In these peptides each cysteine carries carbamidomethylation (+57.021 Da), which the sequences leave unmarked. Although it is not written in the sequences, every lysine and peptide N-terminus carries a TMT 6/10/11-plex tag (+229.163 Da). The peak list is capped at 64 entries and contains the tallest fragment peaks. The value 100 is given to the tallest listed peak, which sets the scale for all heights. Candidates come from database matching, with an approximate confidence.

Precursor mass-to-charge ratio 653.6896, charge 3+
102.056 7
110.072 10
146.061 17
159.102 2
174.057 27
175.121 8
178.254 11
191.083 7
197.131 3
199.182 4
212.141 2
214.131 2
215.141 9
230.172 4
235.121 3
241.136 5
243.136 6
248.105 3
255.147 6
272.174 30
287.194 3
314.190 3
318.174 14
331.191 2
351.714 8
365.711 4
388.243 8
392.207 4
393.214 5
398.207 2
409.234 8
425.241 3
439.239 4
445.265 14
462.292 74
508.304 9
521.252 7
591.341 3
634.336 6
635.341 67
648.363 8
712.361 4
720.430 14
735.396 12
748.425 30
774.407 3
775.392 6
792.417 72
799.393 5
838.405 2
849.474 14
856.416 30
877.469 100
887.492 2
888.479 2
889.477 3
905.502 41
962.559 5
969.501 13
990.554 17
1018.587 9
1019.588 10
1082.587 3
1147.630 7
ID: GTGW(+3.99)IEILGSGM(+15.99)VHPR (fairly confident, 90%)
PTMs: oxidation to kynurenine on W4 and oxidation on M12; Formula: C83[13C]4H140N23[15N]O25S; Error: +11.4 ppm; Species: Desulfitobacterium hafniense; Precursor neutral mass: 1958.047 Da
Peak labels: E immonium (102.056), H immonium (110.072), y1+ (175.121), IE-CO internal (215.141), tag ion (230.172), HP internal (235.121), IE internal (243.136), GW(+3.99) internal (248.105), y2-NH3+ (255.147), y2+ (272.174), b1+ (287.194), b2+ (388.243), y3-NH3+ (392.207), y3+ (409.234), b3+ (445.265), y4+ (508.304), y5-CH4SO+ (591.341), b4+ (635.341), y6-CH4SO+ (648.363), y6+ (712.361), a5+ (720.430), y7-CH4SO+ (735.396), b5+ (748.425), y8-CH4SO+ (792.417), y7+ (799.393), y8-H2O+ (838.405), a6+ (849.474), y8+ (856.416), b6+ (877.469), y9-CH4SO+ (905.502), a7+ (962.559), y9+ (969.501), b7+ (990.554), y10-CH4SO+ (1018.587), y10-CH4SO+ 13C (1019.588), y10+ (1082.587), y11-CH4SO+ (1147.630)

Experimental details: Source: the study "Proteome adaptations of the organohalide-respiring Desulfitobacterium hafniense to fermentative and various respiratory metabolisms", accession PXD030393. Derived from Desulfitobacterium hafniense DCB-2. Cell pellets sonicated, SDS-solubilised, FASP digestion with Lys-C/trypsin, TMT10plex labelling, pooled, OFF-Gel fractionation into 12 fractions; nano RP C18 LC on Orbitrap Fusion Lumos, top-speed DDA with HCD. The sample: strain: DCB-2; material: cells; extract: OFF-Gel peptide fraction; fraction: 10. Proteins were cut into peptides with trypsin. Measured on Orbitrap Fusion Lumos (HCD).